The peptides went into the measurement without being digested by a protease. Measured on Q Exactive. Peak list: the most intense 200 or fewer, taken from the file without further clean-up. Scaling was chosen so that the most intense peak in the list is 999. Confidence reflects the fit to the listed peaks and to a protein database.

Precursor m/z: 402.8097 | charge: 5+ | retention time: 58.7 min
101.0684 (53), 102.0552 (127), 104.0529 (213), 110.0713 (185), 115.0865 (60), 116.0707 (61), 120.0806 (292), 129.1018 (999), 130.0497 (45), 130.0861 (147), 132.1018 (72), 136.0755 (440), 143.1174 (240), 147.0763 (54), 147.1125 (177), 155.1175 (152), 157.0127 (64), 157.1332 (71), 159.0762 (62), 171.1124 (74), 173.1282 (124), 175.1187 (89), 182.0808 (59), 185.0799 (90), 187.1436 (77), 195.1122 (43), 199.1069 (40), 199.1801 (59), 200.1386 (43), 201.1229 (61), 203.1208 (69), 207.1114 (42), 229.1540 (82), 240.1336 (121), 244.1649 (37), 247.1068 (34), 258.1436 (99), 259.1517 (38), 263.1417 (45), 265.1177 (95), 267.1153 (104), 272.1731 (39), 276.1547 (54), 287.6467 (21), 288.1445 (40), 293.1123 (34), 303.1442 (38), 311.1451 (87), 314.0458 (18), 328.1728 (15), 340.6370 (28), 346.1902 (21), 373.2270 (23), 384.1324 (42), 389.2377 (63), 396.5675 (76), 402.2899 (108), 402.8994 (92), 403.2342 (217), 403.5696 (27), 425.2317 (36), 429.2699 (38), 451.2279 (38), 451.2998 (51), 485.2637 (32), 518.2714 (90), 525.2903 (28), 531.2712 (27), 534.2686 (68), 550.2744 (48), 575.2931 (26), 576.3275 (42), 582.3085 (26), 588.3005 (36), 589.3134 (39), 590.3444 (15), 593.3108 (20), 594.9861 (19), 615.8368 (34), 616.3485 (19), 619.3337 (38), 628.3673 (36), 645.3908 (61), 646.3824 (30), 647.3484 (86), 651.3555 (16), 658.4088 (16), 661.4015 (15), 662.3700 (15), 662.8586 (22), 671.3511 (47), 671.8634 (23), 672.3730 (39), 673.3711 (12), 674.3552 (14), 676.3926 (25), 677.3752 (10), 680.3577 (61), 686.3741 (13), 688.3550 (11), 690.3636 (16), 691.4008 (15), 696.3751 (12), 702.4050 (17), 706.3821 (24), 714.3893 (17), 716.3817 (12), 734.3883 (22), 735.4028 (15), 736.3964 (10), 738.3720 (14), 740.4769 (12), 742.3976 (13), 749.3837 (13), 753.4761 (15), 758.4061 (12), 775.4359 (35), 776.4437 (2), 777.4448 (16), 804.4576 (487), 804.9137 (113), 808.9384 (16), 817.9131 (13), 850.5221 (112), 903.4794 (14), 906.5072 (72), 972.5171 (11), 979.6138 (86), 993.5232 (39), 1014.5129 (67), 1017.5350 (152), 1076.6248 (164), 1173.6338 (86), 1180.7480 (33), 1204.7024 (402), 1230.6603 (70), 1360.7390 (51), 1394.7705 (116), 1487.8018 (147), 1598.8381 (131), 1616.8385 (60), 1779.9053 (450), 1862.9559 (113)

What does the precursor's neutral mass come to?
Using (m/z − 1.00728) × 5, the mass is 2009.012 Da.

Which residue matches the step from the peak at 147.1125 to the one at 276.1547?
Observed 129.0422, residue mass 129.0426, matched to glutamate (E).

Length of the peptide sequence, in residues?
Residues: 16.

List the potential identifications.
VMYEKEAKQQEEKIEK
Match confidence: 0.99
Other contenders: none close

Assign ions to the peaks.
y1-H2O 129.1018
y14 1779.9053
imm Y 136.0755
imm M 104.0529
y1 147.1125
y1-NH3 130.0861
y12 1487.8018
y13-H2O 1598.8381
imm E 102.0552
y2-H2O 258.1436
y10 1230.6603
a2 203.1208
y8-NH3 1014.5129
y3 389.2377
y11++ 680.3577
y13 1616.8385
y2 276.1547
y11-H2O++ 671.3511
y5-H2O 628.3673
y10++ 615.8368
y12-H2O++ 735.4028
y7 903.4794

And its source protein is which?
Tubulin-specific chaperone A (Tbca, P48428), residues 24 to 39.

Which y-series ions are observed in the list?
y1, y2, y3, y7, y10, y11, y12, y13 and y14.

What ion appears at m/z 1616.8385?
Identity of m/z 1616.8385: y13 - the last 13 residues (EKEAKQQEEKIEK), charge 1+.